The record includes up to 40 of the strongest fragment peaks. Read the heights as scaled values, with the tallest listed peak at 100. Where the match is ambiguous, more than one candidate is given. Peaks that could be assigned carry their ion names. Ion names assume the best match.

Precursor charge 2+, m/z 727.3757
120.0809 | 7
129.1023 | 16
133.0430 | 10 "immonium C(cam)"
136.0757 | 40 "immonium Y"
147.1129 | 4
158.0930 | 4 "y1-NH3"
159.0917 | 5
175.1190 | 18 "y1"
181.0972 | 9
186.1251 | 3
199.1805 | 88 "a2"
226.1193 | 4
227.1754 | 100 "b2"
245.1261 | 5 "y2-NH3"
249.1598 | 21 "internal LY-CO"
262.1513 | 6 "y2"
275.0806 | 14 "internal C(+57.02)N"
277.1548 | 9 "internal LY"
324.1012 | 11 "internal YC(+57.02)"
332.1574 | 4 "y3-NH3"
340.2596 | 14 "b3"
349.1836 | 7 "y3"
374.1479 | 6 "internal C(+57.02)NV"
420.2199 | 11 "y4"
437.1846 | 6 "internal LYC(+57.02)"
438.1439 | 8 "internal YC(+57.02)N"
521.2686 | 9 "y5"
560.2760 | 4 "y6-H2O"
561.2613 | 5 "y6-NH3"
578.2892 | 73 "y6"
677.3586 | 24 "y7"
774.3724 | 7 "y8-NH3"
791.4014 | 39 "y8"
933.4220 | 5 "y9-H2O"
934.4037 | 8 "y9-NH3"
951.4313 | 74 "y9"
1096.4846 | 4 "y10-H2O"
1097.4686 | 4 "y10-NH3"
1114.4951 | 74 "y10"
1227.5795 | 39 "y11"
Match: LLLYC(+57.02)NVGTASSR
How sure: very strong
Chemical formula: C62H104N18O20S
Theoretical neutral mass: 1452.7395 Da
Mass error: -1.8 ppm
Cleavages seen: 11 of 12
Organism: Treponema denticola
Residues whose order the peaks leave open: none

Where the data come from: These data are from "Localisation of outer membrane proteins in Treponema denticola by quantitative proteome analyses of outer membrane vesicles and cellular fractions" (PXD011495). Sample origin: Treponema denticola ATCC 35405. The sample: strain: ATCC 35405. Digestion protease: trypsin. Mass spectrometer used: Q Exactive.